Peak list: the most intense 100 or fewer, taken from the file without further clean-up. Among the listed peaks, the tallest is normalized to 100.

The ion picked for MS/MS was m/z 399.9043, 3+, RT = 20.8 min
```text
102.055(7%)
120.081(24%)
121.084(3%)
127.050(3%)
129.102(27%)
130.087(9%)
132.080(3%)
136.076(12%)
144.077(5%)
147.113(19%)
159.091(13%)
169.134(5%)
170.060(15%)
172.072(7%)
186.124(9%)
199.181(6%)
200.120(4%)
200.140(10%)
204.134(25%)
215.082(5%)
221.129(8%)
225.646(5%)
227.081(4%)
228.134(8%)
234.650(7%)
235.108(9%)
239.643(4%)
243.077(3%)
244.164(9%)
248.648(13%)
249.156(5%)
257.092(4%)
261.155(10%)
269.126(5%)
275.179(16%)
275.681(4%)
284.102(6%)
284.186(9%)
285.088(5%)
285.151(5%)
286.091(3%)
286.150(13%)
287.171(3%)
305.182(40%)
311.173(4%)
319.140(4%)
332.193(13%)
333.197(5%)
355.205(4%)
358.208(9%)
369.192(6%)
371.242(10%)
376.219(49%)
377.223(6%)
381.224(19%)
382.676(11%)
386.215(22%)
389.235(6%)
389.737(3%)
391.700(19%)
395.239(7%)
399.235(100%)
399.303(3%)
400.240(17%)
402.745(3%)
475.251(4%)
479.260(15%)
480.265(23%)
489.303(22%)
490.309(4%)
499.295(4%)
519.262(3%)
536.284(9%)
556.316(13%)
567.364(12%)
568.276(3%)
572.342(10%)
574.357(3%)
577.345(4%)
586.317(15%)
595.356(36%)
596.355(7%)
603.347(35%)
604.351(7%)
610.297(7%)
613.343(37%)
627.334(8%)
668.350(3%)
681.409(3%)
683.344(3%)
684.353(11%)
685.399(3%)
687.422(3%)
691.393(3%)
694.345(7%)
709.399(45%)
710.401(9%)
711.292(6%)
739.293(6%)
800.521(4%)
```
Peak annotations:
- y1, 147.11
- y2, 204.13
- y3, 305.18
- y4, 376.22
- y5, 489.30
- y6, 603.35
- b2, 286.15
- b3^2, 200.12
- b4^2, 248.65
- b5, 595.36
- b6, 709.40
- b6^2, 355.21
- y1-H2O, 129.10
- y1-NH3, 130.09
- y2-H2O, 186.12
- y3-H2O, 287.17
- y4-H2O, 358.21
- y6-NH3, 586.32
- b2-NH3, 269.13
- b3-H2O, 381.22
- b4-NH3, 479.26
- b4-H2O^2, 239.64
- b5-H2O, 577.35
- b6-H2O, 691.39
- a1, 102.06
- a3, 371.24
- a5, 567.36
- a6, 681.41
- internal NL-CO, 200.14
- internal NL, 228.13
- internal PVN, 311.17
- y4 isotope, 377.22
- y5 isotope, 490.31
- b5 isotope, 596.36
- y6 isotope, 604.35
- b6 isotope, 710.40
Putative peptide: ERLPVNLATGK
Estimated confidence: firm
Molecular formula: C52H92N16O16
Monoisotopic mass: 1196.6877 Da
Share of listed intensity explained: 46%
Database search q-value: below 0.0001
Protein match: Secretion system C-terminal sorting domain-containing protein (Celly_1734, F0RBD6)
Taxon: Cellulophaga lytica
Likely interfering peptide: WGGIPNR [z=2] - y3 386.22, y4 499.30, y5 556.32, y6 613.34

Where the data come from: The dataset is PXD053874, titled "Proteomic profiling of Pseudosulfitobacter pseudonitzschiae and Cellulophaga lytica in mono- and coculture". Species listed for the study: Cellulophaga lytica and Pseudosulfitobacter pseudonitzschiae. The sample: material: cells from agar colonies; medium: RMAR agar (1.2% agar). Protease for the digest: trypsin. Instrument: Orbitrap Exploris 480; fragmentation: HCD.